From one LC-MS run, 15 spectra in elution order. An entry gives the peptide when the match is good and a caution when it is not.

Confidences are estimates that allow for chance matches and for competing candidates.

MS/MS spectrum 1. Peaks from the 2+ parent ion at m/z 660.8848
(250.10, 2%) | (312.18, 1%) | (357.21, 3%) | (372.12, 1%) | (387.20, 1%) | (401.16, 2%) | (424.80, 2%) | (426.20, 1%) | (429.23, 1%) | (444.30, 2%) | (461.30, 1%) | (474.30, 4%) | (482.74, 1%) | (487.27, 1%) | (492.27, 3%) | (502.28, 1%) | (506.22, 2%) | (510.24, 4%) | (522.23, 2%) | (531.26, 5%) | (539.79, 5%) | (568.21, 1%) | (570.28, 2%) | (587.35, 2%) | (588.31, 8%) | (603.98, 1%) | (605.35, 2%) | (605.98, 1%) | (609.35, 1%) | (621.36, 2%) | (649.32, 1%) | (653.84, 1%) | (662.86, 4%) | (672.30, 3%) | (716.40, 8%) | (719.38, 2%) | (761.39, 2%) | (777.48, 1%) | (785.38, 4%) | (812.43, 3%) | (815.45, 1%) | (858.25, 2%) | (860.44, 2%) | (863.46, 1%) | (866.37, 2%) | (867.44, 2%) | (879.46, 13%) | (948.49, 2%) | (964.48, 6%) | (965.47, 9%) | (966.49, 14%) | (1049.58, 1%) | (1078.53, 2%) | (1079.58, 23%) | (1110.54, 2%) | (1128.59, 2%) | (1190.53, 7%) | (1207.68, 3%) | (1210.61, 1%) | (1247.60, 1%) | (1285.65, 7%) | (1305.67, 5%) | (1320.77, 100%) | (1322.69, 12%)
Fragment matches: 588.31 y5 | 716.40 y6 +K | 879.46 y7 +Y | 966.49 y8 +S | 1079.58 y9 +I | 1207.68 y10 +K | 948.49 y8-H2O | 587.35 b5-H2O | 1320.77 parent
What it could be:
- LKISYKDAINR | very strong

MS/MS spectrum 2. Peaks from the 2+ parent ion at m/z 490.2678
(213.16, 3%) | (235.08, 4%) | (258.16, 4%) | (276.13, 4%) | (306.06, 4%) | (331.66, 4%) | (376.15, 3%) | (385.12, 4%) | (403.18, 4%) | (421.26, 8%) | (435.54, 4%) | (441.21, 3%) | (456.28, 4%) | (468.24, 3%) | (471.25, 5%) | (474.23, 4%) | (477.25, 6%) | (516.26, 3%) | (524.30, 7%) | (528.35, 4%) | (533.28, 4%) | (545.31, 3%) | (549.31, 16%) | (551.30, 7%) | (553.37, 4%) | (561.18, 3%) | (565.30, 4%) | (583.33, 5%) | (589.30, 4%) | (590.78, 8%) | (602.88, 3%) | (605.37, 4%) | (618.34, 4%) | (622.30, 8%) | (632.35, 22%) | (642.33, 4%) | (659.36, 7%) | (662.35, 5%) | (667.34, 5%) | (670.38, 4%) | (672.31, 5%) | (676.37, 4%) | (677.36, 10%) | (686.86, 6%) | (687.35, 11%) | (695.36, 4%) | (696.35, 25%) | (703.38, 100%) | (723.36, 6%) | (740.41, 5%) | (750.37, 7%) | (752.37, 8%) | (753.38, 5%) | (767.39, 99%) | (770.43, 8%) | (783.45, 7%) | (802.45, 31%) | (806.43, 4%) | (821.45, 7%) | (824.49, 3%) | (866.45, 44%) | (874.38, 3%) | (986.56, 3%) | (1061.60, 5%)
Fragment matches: 549.31 y4 | 696.35 y5 +M(+15.99) | 767.39 y6 +A | 866.45 y7 +V | 213.16 b2 +IV | 632.35 y5-CH4SO | 703.38 y6-CH4SO
What it could be:
- IVAM(+15.99)QFVR | very strong

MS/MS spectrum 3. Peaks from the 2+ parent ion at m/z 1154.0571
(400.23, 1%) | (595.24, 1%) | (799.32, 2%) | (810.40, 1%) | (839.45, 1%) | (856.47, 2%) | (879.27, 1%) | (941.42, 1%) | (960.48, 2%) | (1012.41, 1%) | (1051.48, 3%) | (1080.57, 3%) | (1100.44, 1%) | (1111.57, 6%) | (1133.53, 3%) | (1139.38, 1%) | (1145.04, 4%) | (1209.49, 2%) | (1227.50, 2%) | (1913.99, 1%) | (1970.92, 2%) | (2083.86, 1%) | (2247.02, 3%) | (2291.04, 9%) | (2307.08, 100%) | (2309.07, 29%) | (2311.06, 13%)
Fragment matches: 400.23 y4 | 1080.57 y11 | 960.48 y21++ | 799.32 b8 | 1012.41 b11 +AAA | 1227.50 b13 +SQ | 810.40 y17-H2O++ | 595.24 b6-H2O | 1209.49 b13-H2O | 1145.04 parent-H2O++ | 2307.08 parent
What it could be:
- EEEGPAGEAAASQPQAPTSVPGAR | weak

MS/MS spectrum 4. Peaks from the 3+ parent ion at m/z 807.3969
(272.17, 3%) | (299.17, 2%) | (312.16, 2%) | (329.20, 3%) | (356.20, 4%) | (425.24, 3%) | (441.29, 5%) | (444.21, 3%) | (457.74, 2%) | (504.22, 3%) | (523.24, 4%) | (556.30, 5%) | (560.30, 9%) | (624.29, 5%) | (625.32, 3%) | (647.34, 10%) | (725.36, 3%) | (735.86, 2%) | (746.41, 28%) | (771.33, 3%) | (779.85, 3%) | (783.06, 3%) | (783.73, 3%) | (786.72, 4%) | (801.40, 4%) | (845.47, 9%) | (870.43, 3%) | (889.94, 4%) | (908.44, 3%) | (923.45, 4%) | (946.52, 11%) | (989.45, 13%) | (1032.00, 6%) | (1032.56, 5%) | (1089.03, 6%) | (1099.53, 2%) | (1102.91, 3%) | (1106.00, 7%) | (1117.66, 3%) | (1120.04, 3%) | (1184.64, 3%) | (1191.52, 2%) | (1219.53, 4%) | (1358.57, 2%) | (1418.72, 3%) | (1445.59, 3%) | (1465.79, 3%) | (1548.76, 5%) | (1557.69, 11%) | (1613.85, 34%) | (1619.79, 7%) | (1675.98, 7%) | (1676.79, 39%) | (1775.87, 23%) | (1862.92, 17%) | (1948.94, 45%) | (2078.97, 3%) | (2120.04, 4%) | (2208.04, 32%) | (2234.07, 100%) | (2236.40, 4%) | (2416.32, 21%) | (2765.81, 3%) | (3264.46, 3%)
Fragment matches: 647.34 y6 | 746.41 y7 +V | 845.47 y8 +V | 946.52 y9 +T | 2078.97 y20 | 2208.04 y21 +E | 870.43 b8 | 1219.53 b11 +M(+15.99)DS | 1184.64 y12-NH3 | 1557.69 b15-H2O | 779.85 b15-NH3++ | 1191.52 a11 | 801.40 parent-H2O+++
What it could be:
- LVEGEEGRM(+15.99)DSPSATVVSAVQSR | strong
Apparently also in the isolation window: AIGGGLSSVGGGSSTIKYTTTSSSSR (3+, m/z 806.74): 299.17 b4 | 523.24 y5 | 624.29 y6 | 989.45 y9 | 1619.79 y16 | 1676.79 y17 | 1775.87 y18 | 2120.04 y22 | 2234.07 y24

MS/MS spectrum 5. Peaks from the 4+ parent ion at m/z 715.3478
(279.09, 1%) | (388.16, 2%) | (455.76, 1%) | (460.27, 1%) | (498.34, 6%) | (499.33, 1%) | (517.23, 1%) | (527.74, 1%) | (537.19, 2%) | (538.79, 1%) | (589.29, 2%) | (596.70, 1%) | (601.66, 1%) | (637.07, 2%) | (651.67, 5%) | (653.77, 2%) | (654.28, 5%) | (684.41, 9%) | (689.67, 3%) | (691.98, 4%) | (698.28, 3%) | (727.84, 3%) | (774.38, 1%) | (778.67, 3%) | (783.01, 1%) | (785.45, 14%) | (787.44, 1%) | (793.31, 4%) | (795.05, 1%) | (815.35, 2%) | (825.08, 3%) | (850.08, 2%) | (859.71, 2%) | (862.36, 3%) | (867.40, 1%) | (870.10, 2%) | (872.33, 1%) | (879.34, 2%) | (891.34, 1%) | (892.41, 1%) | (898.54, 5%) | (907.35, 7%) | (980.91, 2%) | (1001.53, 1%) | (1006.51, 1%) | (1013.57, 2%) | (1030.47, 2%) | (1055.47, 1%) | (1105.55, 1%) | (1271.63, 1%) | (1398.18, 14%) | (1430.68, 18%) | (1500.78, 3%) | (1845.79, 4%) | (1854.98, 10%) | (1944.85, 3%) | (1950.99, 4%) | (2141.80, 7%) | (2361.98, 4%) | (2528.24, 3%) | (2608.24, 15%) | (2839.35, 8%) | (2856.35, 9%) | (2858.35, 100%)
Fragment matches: 498.34 y4 | 684.41 y6 +GE | 785.45 y7 +T | 898.54 y8 +I | 1013.57 y9 +D | 1500.78 y13 | 1854.98 y16 +PKE | 2608.24 y22 | 870.10 y22+++ | 388.16 b3 +SYH | 793.31 b6 +EEF | 907.35 b7 +N | 1845.79 b15 | 980.91 b16++ +D | 654.28 b16+++ | 691.98 b17+++ +I | 2858.35 parent
What it could be:
- SYHEEFNPPKEPM(+15.99)KDDITGEPLIR | strong

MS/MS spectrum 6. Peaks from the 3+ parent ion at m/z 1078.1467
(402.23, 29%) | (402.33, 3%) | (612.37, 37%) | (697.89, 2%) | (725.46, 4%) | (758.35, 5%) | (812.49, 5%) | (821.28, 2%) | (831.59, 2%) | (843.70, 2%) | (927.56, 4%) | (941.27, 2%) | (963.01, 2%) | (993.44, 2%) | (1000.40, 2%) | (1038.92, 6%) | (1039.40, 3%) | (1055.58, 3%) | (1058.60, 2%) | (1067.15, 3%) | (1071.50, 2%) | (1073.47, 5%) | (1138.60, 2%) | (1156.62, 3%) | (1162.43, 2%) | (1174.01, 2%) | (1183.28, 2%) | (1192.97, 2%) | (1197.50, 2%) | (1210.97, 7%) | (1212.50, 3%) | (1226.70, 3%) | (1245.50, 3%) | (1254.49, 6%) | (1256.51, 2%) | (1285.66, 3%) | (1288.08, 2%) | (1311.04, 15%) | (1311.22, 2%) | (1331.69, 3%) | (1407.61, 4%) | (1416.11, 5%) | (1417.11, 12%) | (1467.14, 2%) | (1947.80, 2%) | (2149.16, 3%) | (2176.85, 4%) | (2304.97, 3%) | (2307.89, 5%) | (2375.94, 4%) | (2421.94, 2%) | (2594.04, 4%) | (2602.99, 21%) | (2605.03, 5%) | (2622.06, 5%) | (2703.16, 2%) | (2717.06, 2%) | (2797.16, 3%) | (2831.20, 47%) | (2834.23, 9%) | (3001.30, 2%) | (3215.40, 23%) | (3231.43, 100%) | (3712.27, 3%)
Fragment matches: 402.23 y4 | 612.37 y6 +PI | 725.46 y7 +L | 812.49 y8 +S | 1055.58 y10 +EN | 1156.62 y11 +T | 1285.66 y12 +E | 2703.16 y24 | 1467.14 y26++ +TE | 758.35 b7 | 1947.80 b17 | 1038.92 b18++ +E | 1210.97 b21++ +TEN | 1254.49 b22++ +S | 1311.04 b23++ +L | 2831.20 b25 +PI | 1416.11 b25++ | 1138.60 y11-H2O | 1245.50 b22-H2O++ | 1407.61 b25-NH3++
What it could be:
- AEVTEEVEDGKEEDEEEETENSLPIPASK | strong

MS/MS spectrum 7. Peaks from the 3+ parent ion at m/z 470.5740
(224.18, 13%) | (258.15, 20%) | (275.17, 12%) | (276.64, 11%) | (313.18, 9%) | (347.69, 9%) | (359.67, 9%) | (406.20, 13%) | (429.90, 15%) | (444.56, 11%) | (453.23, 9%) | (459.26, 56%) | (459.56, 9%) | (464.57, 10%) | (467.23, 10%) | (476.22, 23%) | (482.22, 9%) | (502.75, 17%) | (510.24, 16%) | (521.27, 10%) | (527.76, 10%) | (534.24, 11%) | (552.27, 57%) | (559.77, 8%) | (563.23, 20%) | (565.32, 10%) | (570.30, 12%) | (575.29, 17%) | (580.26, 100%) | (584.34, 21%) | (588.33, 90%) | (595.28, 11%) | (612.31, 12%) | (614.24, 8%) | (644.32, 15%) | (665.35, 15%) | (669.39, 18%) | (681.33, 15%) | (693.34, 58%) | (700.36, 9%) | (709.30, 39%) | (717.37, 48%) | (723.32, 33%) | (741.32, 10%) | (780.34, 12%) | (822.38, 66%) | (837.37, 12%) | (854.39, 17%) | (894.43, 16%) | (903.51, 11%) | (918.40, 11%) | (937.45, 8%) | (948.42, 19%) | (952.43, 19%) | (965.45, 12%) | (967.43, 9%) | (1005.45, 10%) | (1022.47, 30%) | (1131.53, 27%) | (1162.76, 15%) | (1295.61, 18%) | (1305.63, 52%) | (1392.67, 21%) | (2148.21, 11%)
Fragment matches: no ion series assigned
What it could be: unknown

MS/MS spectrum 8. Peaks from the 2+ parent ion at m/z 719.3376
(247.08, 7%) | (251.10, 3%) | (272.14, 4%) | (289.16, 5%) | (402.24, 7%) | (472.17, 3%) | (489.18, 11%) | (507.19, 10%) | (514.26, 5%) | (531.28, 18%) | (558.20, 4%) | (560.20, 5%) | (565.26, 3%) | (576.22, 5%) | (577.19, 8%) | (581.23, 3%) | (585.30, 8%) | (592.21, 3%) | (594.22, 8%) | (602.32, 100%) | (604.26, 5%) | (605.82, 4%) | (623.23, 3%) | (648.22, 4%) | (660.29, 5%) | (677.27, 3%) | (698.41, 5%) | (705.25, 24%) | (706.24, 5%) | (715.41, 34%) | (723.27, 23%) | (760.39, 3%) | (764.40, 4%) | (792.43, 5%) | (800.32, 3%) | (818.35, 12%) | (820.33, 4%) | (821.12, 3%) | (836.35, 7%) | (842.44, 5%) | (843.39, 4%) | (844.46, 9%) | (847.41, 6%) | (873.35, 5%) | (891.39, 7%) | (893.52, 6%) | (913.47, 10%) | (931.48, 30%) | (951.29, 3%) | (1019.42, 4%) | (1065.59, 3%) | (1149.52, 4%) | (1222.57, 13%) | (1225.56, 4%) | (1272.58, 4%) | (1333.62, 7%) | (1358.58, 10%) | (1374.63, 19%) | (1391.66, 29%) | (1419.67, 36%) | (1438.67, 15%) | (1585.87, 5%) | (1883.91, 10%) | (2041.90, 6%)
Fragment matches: 715.41 y6 | 844.46 y7 +E | 931.48 y8 +S | 507.19 b5 | 594.22 b6 +S | 723.27 b7 +E | 913.47 y8-H2O | 489.18 b5-H2O | 576.22 b6-H2O | 577.19 b6-NH3 | 705.25 b7-H2O | 706.24 b7-NH3
What it could be:
- M(+15.99)GNTSSERAALER | strong

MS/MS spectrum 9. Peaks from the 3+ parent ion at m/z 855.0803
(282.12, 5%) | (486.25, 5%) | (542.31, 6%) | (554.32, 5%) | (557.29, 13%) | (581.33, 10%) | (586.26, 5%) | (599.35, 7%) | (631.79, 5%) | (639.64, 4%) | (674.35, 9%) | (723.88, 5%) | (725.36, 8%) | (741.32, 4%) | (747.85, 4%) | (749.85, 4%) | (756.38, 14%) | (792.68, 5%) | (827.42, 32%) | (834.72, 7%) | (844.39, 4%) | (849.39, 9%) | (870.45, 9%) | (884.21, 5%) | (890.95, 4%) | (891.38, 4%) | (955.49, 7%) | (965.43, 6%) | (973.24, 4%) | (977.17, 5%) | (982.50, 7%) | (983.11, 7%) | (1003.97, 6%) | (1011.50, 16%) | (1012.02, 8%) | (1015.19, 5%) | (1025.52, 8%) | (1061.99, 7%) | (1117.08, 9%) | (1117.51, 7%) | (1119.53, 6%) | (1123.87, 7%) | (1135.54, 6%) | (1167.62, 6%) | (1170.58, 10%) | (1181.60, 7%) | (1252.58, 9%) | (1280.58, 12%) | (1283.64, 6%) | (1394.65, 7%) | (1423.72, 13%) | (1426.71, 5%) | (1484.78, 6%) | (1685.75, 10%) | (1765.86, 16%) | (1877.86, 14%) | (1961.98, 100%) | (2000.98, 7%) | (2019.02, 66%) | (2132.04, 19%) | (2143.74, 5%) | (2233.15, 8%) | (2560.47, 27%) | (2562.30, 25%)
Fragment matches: 756.38 y6 | 827.42 y7 +A | 955.49 y8 +Q | 1170.58 y10 +TN | 1283.64 y11 +I | 723.88 y12++ +Y | 1003.97 y17++ | 557.29 b5 | 1117.51 b10 | 1280.58 b11 +Y | 747.85 b13++ +IT | 631.79 b11-H2O++ | 1061.99 b19-H2O++ | 1135.54 b20-H2O++ | 1252.58 a11 | 849.39 parent-NH3+++
What it could be:
- AKELDPTNM(+15.99)TYITNQAAVYFEK | strong
Apparently also in the isolation window: LDVTLGPVPEIGGSEAPAPQNKDQK (3+, m/z 854.11): 542.31 b5 | 1765.86 y17 | 1961.98 y19 | 2019.02 y20

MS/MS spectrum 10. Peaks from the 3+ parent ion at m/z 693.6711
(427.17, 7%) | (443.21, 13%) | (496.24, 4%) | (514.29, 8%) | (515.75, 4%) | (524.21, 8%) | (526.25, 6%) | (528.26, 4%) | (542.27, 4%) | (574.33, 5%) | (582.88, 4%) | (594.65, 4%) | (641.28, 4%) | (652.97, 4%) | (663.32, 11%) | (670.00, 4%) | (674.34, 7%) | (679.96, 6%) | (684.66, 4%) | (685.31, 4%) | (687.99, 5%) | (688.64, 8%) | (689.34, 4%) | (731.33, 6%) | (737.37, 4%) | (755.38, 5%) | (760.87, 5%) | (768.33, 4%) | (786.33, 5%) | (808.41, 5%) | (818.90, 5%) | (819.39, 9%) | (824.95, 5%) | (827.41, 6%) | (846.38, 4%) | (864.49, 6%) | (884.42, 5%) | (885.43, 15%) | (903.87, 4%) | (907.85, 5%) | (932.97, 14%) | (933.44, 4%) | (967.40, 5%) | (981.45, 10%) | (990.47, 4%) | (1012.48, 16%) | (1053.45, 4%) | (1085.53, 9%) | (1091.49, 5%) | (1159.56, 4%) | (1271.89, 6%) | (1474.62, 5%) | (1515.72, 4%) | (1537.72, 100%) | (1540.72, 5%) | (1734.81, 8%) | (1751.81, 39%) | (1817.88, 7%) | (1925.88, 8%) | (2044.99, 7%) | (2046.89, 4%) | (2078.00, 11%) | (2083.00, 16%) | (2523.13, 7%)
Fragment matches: 1537.72 y11 | 818.90 y12++ +V | 1751.81 y13 +D | 443.21 b4
What it could be:
- DVLDVYIEHRLM(+15.99)M(+15.99)EQR | strong

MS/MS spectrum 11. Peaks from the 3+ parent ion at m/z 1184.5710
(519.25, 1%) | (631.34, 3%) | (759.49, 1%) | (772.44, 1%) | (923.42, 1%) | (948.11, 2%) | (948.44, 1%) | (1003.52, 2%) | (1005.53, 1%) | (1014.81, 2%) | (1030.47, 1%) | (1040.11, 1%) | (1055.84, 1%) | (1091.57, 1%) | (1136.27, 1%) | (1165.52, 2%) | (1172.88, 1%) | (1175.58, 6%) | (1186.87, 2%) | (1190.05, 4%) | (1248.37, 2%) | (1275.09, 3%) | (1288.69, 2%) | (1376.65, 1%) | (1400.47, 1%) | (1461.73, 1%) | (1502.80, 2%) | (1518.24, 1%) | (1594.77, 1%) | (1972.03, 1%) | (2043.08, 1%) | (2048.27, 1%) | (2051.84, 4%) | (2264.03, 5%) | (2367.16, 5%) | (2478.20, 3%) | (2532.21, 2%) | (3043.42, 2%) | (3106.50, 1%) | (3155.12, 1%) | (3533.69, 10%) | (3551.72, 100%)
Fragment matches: 631.34 y6 | 1003.52 y10 | 1175.58 y12 +TA | 1288.69 y13 +L | 1518.24 y32++ | 2264.03 b25 | 2478.20 b27 +LT | 2532.21 b28-NH3 | 3551.72 parent
What it could be:
- GVSVSSARFVSSSSSGAYGGGYGGVLTASDGLLAGNEK | weak

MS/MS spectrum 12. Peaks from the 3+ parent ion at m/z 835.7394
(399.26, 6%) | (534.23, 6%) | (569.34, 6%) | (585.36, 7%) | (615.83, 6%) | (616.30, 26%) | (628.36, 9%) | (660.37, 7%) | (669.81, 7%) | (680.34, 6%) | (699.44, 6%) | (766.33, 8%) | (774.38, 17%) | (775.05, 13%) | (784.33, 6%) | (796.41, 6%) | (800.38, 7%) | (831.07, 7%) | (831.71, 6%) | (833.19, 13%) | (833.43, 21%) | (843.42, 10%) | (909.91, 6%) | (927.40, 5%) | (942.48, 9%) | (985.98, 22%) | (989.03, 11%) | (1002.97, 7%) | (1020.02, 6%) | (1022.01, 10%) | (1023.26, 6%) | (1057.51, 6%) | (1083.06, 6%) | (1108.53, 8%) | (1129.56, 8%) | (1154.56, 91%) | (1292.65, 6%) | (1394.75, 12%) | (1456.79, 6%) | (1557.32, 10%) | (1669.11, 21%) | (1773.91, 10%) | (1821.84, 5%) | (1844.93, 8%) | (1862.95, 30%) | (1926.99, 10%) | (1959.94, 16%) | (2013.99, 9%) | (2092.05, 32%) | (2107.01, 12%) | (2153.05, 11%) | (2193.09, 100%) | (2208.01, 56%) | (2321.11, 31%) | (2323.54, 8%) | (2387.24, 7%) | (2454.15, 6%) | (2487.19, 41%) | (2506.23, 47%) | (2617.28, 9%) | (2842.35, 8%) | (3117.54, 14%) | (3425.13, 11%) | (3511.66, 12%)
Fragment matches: 615.83 y10++ | 1844.93 y15 | 1959.94 y16 +D | 2107.01 y17 +M(+15.99) | 2208.01 y18 +T | 2321.11 y19 +L | 774.38 y19+++ | 399.26 b4 | 1002.97 b17++
What it could be:
- AILTM(+15.99)DEQEDLPKDM(+15.99)LEQLLK | strong

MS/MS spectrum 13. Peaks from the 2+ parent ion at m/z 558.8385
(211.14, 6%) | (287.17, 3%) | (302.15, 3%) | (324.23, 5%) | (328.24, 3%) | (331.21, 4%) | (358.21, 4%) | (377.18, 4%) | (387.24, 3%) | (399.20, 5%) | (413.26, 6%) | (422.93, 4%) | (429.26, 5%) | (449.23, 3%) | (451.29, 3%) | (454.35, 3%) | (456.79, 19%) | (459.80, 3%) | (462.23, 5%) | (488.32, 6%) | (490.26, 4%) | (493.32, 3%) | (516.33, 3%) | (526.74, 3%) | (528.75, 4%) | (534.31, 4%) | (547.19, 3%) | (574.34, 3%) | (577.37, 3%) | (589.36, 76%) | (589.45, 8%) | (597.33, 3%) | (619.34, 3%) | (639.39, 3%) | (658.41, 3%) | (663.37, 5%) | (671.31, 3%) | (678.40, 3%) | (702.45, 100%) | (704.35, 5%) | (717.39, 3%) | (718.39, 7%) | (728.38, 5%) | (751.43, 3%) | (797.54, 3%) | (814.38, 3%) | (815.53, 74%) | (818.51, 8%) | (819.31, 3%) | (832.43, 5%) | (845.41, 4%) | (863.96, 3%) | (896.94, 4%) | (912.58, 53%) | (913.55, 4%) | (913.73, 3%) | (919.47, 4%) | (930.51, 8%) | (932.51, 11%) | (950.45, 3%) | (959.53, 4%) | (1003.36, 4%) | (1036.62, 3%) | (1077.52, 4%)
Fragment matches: 488.32 y4 | 589.36 y5 +T | 702.45 y6 +I | 815.53 y7 +L | 912.58 y8 +P | 456.79 y8++ | 302.15 b3 +GFP | 211.14 int. PL | 324.23 int. PLI
What it could be:
- GFPLITITVR | very strong

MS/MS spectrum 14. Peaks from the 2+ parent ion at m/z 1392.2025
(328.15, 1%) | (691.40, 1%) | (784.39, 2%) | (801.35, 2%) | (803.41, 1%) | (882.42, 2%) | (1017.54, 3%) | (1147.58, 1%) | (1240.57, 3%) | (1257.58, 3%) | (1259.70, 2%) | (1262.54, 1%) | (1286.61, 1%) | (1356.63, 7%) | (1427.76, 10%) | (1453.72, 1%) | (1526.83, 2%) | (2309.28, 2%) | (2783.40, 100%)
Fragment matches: 1017.54 y9 | 1259.70 y11 +LE | 1427.76 y13 +PA | 1526.83 y14 +V | 801.35 b8 | 1257.58 b12 | 1356.63 b13 +V | 1453.72 b14 +P | 882.42 b9-H2O | 2783.40 parent
What it could be:
- AATTEPTEVEEVVPALEPTETLLSEK | weak

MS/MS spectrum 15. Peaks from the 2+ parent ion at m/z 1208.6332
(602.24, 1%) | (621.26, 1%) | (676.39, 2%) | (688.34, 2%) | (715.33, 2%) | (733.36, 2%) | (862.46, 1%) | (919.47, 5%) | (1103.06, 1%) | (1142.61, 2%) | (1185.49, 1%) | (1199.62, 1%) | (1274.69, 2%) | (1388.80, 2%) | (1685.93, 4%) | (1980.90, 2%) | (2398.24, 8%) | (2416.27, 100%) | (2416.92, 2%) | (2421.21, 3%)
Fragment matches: 676.39 y6 | 862.46 y8 +AD | 919.47 y9 +G | 1274.69 y12 +NQL | 1142.61 b10 | 602.24 b5-NH3 | 715.33 b6-NH3 | 1199.62 parent-H2O++ | 2416.27 parent
What it could be:
- QLTEM(+15.99)LPSILNQLGADSLTSLR | weak

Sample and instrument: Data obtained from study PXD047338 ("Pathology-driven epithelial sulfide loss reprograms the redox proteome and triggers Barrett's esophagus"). Sample: Homo sapiens. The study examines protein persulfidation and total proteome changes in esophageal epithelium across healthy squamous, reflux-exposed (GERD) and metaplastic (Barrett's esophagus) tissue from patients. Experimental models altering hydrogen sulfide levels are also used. Sample details: material: esophageal biopsy. enzyme=trypsin. Source instrument: timsTOF Pro 2.